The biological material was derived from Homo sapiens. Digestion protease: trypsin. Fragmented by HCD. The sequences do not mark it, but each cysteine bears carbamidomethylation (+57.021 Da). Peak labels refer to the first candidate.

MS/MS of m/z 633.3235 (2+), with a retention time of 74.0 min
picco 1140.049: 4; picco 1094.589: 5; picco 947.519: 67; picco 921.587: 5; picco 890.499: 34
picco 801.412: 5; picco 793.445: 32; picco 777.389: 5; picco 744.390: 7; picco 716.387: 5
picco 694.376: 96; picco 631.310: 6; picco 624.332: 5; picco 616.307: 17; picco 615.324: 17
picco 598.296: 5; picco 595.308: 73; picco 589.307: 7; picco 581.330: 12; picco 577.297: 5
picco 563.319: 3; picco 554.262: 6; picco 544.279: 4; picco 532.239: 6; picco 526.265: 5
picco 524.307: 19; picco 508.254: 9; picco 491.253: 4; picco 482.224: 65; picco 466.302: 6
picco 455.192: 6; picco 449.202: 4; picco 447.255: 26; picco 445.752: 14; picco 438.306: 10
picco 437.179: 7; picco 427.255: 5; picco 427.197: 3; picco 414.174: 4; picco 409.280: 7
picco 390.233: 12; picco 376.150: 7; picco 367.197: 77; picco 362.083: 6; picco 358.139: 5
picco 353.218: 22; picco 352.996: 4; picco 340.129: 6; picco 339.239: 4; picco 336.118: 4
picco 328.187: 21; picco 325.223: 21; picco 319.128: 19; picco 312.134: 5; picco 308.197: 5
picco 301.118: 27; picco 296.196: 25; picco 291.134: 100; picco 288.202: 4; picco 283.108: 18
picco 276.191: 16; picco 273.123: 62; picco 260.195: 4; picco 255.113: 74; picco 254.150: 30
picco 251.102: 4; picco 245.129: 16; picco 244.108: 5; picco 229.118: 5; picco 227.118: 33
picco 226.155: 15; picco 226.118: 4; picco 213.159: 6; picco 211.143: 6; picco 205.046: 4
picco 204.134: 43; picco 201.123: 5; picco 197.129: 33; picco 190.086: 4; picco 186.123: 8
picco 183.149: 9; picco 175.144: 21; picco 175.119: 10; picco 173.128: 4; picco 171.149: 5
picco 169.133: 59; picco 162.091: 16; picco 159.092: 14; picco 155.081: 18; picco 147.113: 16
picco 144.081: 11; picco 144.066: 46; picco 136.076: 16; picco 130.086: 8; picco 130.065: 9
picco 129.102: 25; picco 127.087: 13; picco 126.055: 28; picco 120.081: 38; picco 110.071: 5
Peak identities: 120.081 (imm F), 127.087 (internal-GP-CO), 129.102 (y1-H2O), 130.086 (y1-NH3), 136.076 (imm Y), 144.066 (a1), 147.113 (y1), 155.081 (internal-GP), 169.133 (internal-PV-CO), 186.123 (y2-H2O), 197.129 (internal-PV), 201.123 (internal-ID-CO), 204.134 (y2), 213.159 (internal-VI), 229.118 (internal-ID), 254.150 (internal-GPV), 291.134 (a2), 296.196 (internal-PVV), 301.118 (b2-H2O), 319.128 (b2), 328.187 (internal-VID), 336.118 (internal-DYG), 353.218 (internal-GPVV), 358.139 (b3-H2O), 367.197 (y3), 376.150 (b3), 409.280 (internal-PVVI), 427.255 (internal-VVID), 445.752 (y8++), 449.202 (internal-IDYG), 455.192 (b4-H2O), 482.224 (y4), 491.253 (internal-VIDY), 524.307 (internal-PVVID), 554.262 (b5-H2O), 577.297 (y5-H2O), 595.308 (y5), 694.376 (y6), 793.445 (y7), 890.499 (y8), 947.519 (y9), 1094.589 (y10)
Hits:
  [Acetyl]-EFGPVVIDYGK (very strong)
Intensity explained: 63% | Bonds covered: 10 of 10 | Protein: Cytoplasmic dynein 1 heavy chain 1 (DYNC1H1, Q14204) | Residues: 1101-1111 | Taxon: Homo sapiens | Precursor neutral mass: 1264.632 Da